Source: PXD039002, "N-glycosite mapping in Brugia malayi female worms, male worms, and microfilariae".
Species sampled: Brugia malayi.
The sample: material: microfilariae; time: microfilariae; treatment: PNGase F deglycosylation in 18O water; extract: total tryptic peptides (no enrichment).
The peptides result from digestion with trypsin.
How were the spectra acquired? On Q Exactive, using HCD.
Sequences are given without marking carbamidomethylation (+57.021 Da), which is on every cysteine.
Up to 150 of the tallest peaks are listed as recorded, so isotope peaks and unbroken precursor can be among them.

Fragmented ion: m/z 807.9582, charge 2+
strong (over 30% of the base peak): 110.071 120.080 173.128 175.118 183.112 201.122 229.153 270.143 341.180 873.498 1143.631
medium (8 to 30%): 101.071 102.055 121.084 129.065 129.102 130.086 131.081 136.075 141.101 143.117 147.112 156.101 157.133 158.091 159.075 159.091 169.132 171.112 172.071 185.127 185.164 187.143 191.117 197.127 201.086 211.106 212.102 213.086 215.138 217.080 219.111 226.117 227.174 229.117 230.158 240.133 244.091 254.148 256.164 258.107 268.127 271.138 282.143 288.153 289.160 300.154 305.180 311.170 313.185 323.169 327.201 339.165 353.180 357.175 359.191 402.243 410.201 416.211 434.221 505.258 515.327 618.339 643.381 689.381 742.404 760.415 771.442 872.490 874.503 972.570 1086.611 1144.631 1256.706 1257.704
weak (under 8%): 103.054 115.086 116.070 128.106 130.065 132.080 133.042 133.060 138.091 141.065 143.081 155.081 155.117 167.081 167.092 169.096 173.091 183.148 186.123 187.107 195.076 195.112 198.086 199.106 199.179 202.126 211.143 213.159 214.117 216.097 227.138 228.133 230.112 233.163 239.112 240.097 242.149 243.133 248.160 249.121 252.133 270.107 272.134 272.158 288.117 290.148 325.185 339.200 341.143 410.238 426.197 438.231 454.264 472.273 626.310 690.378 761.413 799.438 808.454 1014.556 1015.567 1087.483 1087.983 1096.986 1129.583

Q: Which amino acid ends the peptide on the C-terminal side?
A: K (lysine).

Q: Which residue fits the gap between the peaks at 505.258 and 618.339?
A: It works out to 113.081, which fits leucine or isoleucine (L/I) (residue mass 113.084).

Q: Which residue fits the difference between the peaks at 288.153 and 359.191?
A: Gap 71.038: alanine (A), residue mass 71.037.

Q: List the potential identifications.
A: SLSALGNVIAALAEGTK (confidence 99%)

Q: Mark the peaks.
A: 102.055 immonium E, 129.102 y1-H2O, 130.086 y1-NH3, 147.112 y1, 173.128 a2, 183.112 b2-H2O, 201.122 b2, 202.126 b2 isotope, 240.097 internal AEG-H2O, 242.149 internal ALG, 248.160 y2, 254.148 internal LSA-H2O, 256.164 internal IAA, 258.107 internal AEG, 270.107 internal EGT-H2O, 270.143 b3-H2O, 271.138 internal GNV, 272.158 internal LSA, 288.117 internal EGT, 288.153 b3, 305.180 y3, 327.201 internal NVI, 341.180 b4-H2O, 359.191 b4, 416.211 y4-H2O, 434.221 y4, 454.264 b5-H2O, 472.273 b5, 505.258 y5, 618.339 y6, 626.310 b7-NH3, 689.381 y7, 690.378 y7 isotope, 742.404 b8, 760.415 y8, 761.413 y8 isotope, 799.438 precursor-NH3^2+, 873.498 y9, 874.503 y9 isotope, 972.570 y10, 1086.611 y11, 1143.631 y12, 1144.631 y12 isotope, 1256.706 y13, 1257.704 y13 isotope